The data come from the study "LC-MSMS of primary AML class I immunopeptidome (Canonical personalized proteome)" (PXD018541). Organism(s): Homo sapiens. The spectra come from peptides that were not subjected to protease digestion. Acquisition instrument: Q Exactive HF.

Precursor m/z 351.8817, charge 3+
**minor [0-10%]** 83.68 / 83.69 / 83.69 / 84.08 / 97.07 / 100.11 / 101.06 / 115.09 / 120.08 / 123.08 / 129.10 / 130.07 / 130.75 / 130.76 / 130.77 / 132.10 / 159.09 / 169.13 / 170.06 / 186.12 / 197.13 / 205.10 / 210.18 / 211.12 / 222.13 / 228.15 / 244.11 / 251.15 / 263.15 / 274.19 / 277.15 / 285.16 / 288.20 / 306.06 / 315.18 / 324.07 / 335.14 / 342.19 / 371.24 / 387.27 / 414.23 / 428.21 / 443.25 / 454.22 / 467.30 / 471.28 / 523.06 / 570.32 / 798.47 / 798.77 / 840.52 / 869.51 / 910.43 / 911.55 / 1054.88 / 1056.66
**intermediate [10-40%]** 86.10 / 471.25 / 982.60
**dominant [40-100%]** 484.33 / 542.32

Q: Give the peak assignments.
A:
- y1, 132.10
- y2, 288.20
- y3, 387.27
- y4, 484.33
- y8, 982.60
- b2, 228.15
- b3, 414.23
- b4, 471.25
- b5, 570.32
- y4-NH3, 467.30
- b2-NH3, 211.12
- b4-NH3, 454.22
- b5-NH3 2+, 277.15
- a4, 443.25
- a5, 542.32
- int VP-CO, 169.13
- int VP, 197.13
- int WG, 244.11
- Imm-L/I, 86.10
- Imm-W, 159.09

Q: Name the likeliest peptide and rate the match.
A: ARWGVPVRL (high, 99%)

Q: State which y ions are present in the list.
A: y1, y2, y3, y4 and y8.

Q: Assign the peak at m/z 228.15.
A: That's b2 at m/z 228.15, in other words the first 2 residues (AR), charge 1+.